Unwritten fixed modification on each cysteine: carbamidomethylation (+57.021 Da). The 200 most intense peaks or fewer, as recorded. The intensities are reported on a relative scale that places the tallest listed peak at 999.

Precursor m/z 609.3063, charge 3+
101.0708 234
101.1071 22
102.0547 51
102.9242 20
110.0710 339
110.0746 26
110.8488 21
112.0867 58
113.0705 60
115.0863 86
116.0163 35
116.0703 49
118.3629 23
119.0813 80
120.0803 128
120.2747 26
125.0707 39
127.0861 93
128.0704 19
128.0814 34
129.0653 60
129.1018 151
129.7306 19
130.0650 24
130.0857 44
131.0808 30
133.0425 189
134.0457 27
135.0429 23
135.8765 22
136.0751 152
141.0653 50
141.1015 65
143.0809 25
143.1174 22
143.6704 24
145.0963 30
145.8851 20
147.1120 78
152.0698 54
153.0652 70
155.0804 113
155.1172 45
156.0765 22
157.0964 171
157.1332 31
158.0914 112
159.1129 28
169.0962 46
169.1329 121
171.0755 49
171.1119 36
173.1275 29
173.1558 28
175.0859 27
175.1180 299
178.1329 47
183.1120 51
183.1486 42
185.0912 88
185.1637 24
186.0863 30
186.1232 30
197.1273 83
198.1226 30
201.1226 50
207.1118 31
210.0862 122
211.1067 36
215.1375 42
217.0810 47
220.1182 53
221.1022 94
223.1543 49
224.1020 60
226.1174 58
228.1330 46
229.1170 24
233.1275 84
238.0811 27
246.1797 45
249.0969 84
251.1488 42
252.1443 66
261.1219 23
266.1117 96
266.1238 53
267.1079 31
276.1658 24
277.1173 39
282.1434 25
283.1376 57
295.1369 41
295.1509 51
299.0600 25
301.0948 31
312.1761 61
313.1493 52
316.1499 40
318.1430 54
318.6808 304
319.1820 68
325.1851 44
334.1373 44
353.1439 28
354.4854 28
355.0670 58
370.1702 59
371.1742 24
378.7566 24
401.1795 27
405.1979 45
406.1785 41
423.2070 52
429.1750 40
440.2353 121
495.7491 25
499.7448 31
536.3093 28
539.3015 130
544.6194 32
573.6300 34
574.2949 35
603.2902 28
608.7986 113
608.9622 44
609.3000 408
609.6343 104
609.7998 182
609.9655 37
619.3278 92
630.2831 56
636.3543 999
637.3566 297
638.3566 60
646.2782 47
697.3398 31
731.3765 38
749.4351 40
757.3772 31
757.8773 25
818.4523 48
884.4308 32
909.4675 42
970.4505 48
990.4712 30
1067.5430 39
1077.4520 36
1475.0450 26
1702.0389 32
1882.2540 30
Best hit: SPQGP(ox)YLGTCIPVQHR
Estimated confidence: 0.70
Competing matches: something else (prob. 0.30)
Neutral mass: 1824.897 Da
Fragment ions: 175.1180: y1; 312.1761: y2; 440.2353: y3; 539.3015: y4; 636.3543: y5; 318.6808: y5(2+); 749.4351: y6; 909.4675: y7; 1067.5430: y9; 757.3772: y13(2+); 185.0912: b2; 313.1493: b3; 370.1702: b4; 646.2782: b6; 1077.4520: b10; 158.0914: y1-17; 295.1509: y2-17; 423.2070: y3-17; 619.3278: y5-17; 295.1369: b3-18; 353.1439: b4-17; 157.0964: a2; 609.3000: parent(3+); 143.0809: internal-GP(ox)-28; 143.1174: internal-LG-28; 169.1329: internal-PV-28; 171.0755: internal-GP(ox); 171.1119: internal-LG; 186.0863: internal-QG; 197.1273: internal-PV; 198.1226: internal-PQ-28; 226.1174: internal-PQ; 228.1330: internal-VQ; 266.1238: internal-QH; 277.1173: internal-P(ox)Y; 283.1376: internal-PQG; 325.1851: internal-PVQ; 334.1373: internal-GP(ox)Y; 371.1742: internal-CIP; 101.0708: imm. Q; 110.0710: imm. H; 112.0867: imm. R-17; 133.0425: imm. C(cam); 136.0751: imm. Y; 134.0457: imm. C(cam) 13C; 319.1820: y5(2+) 13C; 609.6343: parent(3+) 13C; 609.9655: parent(3+) 13C2; 637.3566: y5 13C; 638.3566: y5 13C2; 757.8773: y13(2+) 13C

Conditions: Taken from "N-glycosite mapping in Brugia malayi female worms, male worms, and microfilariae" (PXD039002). The sample material stems from Brugia malayi. Recorded for this sample: material: whole worms; time: adult male; treatment: PNGase F deglycosylation in 18O water; extract: total tryptic peptides (no enrichment). Cleavage enzyme: trypsin. Spectra were acquired on Q Exactive.